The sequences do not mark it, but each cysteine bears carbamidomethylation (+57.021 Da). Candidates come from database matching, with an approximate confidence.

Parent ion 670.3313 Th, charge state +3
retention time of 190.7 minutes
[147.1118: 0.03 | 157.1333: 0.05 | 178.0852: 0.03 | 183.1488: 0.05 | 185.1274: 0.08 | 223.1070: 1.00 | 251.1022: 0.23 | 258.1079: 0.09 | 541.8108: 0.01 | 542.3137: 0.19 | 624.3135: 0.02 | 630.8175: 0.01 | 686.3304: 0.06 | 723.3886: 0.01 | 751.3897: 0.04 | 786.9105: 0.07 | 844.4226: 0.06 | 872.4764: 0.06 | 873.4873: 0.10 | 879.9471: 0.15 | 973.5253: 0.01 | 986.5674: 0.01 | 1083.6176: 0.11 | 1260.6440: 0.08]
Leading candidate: SYADALQGTEHLVCFAVK
Match probability: 99%
Elemental formula: C89H137N23O28S
Theoretical neutral mass: 2007.9724 Da
Precursor error: -0.2 ppm
Matched intensity: 78%
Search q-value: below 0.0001
Protein's organism: Pseudomonas putida
Residues whose order the peaks leave open: S1-Y2, L6-Q7, G8-E10, H11-L12, C14-V17
Interpreted peaks:
[147.1118: 0.03 y1 | 157.1333: 0.05 internal-AL-28 | 178.0852: 0.03 unknown | 183.1488: 0.05 unknown | 185.1274: 0.08 internal-AL | 223.1070: 1.00 a2 | 251.1022: 0.23 b2 | 258.1079: 0.09 internal-ADA | 541.8108: 0.01 unknown | 542.3137: 0.19 unknown | 624.3135: 0.02 y5 | 630.8175: 0.01 y11^2 | 686.3304: 0.06 y12-17^2 | 723.3886: 0.01 y6 | 751.3897: 0.04 y13^2 | 786.9105: 0.07 y14^2 | 844.4226: 0.06 y15^2 | 872.4764: 0.06 unknown | 873.4873: 0.10 unknown | 879.9471: 0.15 y16^2 | 973.5253: 0.01 y8 | 986.5674: 0.01 unknown | 1083.6176: 0.11 unknown | 1260.6440: 0.08 y11]

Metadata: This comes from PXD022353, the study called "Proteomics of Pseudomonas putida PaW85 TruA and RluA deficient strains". The sample originates from Pseudomonas putida KT2440. Sample details: strain: PaW85 (KT2440 isogenic); material: whole cells; genotype: wild type; medium: M9 glucose + casamino acids; time: mid-log phase. Protein digestion was performed with trypsin. Tandem mass spectra were obtained on LTQ Orbitrap XL.